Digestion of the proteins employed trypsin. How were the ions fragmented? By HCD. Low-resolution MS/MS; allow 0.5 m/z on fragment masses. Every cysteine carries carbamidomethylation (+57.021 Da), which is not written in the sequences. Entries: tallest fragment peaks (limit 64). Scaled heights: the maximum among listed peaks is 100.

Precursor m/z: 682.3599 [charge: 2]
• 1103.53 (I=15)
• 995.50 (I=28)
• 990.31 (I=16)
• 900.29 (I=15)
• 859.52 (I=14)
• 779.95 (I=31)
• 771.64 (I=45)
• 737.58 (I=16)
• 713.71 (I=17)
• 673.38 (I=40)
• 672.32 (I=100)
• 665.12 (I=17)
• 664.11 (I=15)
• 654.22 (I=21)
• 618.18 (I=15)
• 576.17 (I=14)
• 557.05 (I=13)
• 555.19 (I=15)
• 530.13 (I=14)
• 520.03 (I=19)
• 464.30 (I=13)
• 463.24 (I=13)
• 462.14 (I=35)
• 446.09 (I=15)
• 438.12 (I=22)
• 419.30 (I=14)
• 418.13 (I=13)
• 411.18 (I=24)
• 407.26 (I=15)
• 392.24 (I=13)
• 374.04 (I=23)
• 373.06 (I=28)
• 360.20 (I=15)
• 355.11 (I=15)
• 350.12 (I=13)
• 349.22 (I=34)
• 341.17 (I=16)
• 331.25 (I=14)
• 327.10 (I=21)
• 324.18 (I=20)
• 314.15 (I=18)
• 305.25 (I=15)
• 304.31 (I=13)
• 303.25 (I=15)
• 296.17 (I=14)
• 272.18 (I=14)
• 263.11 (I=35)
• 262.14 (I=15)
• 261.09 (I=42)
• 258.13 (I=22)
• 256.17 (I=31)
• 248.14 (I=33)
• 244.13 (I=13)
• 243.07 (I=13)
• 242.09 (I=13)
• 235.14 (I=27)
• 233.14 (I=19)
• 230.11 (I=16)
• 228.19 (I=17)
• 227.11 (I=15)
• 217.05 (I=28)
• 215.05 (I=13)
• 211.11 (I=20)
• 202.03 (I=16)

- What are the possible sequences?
  FDNSEVPILTTK - 0.99

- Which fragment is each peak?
  y(2)-18 230.11, a(2) 235.14, y(2) 248.14, b(2) 263.11, y(3)-18 331.25, y(3) or a(3) 349.22, b(3)-17 360.20, b(4)-18 446.09, y(4) 462.14, y(4) isotope 463.24, b(5)-17 576.17, y(6) 672.32, y(7) 771.64

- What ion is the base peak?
  You are looking at y(6) at m/z 672.32, which corresponds to the last 6 residues (PILTTK), charge 1+.

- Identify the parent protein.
  Thymidylate synthase 1 (thyA1, P0CI79), residues 50 to 61; the same sequence is also encoded elsewhere (other genes: 1).